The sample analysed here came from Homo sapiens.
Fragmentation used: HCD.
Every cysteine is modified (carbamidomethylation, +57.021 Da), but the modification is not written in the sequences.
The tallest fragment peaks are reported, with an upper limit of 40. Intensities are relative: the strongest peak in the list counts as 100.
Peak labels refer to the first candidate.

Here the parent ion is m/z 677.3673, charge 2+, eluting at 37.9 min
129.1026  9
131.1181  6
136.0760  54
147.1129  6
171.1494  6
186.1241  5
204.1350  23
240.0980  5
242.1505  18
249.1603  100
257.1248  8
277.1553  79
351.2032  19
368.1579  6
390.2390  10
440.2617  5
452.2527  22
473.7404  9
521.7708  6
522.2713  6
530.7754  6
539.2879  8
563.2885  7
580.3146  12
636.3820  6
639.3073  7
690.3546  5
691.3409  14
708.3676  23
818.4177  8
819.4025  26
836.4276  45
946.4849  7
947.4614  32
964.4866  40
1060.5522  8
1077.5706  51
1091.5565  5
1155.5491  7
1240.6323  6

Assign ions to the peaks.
[(147.1129, "y1"), (204.1350, "y2"), (351.2032, "y3"), (452.2527, "y4"), (580.3146, "y5"), (708.3676, "y6"), (836.4276, "y7"), (964.4866, "y8"), (1077.5706, "y9"), (539.2879, "y9 2+"), (1240.6323, "y10"), (277.1553, "b2"), (390.2390, "b3"), (129.1026, "y1-H2O"), (186.1241, "y2-H2O"), (563.2885, "y5-NH3"), (690.3546, "y6-H2O"), (691.3409, "y6-NH3"), (818.4177, "y7-H2O"), (819.4025, "y7-NH3"), (947.4614, "y8-NH3"), (473.7404, "y8-H2O 2+"), (1060.5522, "y9-NH3"), (530.7754, "y9-NH3 2+"), (249.1603, "a2"), (242.1505, "int LQ"), (257.1248, "int QQ"), (136.0760, "Y immonium")]

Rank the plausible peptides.
LYLQQQQTFGK - 0.99